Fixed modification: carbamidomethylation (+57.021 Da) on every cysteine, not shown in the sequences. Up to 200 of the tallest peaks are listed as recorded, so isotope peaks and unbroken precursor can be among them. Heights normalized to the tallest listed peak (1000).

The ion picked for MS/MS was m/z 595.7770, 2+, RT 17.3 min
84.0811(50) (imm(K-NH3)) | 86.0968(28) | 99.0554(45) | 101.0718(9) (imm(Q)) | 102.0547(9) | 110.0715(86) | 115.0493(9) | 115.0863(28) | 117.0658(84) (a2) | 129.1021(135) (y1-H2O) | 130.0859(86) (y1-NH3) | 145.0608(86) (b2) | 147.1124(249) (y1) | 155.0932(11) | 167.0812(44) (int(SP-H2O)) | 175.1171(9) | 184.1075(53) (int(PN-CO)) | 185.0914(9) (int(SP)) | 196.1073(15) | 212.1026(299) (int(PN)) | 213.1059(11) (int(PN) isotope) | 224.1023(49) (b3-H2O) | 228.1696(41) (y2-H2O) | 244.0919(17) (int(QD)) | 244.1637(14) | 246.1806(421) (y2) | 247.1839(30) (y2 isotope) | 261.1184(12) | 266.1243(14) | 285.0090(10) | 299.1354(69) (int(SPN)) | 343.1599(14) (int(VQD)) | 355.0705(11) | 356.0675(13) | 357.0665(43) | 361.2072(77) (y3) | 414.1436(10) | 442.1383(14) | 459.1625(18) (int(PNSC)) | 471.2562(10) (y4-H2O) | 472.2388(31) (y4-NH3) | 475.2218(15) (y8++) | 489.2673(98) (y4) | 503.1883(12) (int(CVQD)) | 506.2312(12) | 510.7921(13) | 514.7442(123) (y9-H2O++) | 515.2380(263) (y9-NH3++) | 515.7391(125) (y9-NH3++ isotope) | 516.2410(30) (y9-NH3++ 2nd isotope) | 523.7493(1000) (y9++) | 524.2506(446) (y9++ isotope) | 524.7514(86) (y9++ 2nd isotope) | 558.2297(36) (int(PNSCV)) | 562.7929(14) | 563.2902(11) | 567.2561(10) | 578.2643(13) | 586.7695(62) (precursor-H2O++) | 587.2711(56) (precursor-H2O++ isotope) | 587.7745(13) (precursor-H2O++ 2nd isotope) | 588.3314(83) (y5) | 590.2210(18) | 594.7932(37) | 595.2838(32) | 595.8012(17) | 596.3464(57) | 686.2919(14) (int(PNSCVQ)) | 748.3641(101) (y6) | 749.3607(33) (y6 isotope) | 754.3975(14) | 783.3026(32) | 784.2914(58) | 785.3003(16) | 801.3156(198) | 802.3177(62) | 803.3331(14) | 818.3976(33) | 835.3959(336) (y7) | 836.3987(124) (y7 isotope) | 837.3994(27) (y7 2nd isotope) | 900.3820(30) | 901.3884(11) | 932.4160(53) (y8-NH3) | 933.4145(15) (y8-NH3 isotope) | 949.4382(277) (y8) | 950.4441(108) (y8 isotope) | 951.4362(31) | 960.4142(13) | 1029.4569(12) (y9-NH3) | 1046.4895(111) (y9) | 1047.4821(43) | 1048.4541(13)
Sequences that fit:
1. GSPNSCVQDVK [almost certain]
Mods: only the fixed ones; Precursor mass error: -0.2 ppm; Matched intensity: 82%; Backbone bonds with an ion: 9 of 10; Source protein: Uncharacterized protein (A0A7M7QY84); Residues: 371-381; Order not shown by the fragments: G1-S2

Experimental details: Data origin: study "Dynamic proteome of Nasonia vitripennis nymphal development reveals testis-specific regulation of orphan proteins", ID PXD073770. The analysed material came from Nasonia vitripennis. Proteins were proteolysed with trypsin. The mass spectrometer used for acquisition was Q Exactive HF.